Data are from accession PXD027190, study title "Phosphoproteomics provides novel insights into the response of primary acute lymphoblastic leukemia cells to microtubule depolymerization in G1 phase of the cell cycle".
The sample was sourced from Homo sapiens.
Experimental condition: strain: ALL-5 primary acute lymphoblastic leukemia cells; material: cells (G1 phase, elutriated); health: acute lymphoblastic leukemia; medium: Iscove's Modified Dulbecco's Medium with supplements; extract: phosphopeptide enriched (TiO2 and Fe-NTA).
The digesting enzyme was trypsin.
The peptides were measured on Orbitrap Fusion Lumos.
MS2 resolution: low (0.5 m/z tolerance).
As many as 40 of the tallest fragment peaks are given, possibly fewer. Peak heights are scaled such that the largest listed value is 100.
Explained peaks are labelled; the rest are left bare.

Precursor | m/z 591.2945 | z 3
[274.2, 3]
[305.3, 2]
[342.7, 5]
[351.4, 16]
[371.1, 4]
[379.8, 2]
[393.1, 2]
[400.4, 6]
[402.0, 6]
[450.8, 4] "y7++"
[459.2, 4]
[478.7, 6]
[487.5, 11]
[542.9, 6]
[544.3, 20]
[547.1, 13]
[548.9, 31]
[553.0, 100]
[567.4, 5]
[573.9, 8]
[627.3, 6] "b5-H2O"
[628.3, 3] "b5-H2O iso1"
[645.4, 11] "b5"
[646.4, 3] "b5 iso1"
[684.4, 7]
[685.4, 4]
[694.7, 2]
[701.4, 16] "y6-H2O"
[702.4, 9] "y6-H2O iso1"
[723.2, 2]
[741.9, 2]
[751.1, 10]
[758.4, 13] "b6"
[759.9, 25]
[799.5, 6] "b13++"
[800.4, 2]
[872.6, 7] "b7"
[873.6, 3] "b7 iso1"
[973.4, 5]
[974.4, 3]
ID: [TMT6plex]-GPSSSLNT[Phospho]PGSFRR, 50%; else [TMT6plex]-GPSSSLNTPGS[Phospho]FRR, 35%
Source protein: Nuclear distribution protein nudE homolog 1 (NDE1, Q9NXR1)
Protein's organism: Homo sapiens
Neutral mass: 1770.862 Da